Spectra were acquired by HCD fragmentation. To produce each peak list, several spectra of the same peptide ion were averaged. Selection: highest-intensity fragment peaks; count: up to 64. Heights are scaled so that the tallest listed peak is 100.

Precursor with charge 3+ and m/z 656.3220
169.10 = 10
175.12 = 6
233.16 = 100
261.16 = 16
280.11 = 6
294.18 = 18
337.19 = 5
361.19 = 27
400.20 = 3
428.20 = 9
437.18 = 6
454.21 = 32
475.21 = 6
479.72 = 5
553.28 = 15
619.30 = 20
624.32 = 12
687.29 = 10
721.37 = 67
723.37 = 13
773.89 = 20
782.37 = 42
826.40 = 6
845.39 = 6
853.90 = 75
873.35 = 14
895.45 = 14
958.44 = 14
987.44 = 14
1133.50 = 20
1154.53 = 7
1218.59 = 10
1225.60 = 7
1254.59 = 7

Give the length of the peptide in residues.
Its length is 17 residues.

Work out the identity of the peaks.
294.18 -> y2, 454.21 -> y3, 553.28 -> y4, 624.32 -> y5, 721.37 -> y6, 361.19 -> y6 2+, 723.37 -> y13 2+, 773.89 -> y14 2+, 853.90 -> y15 2+, 261.16 -> b2, 1133.50 -> b10, 437.18 -> y3-NH3, 845.39 -> y15-NH3 2+, 233.16 -> a2, 169.10 -> int(PA), 428.20 -> int(PAVC(+57.02)), 475.21 -> int(C(+57.02)TGR)

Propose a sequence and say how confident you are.
FIC(+57.02)TGRPDEGIPAVC(+57.02)FK 0.99

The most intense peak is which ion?
m/z 233.16: a2, the first 2 residues (FI), charge 1+, minus CO.

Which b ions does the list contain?
b2 and b10.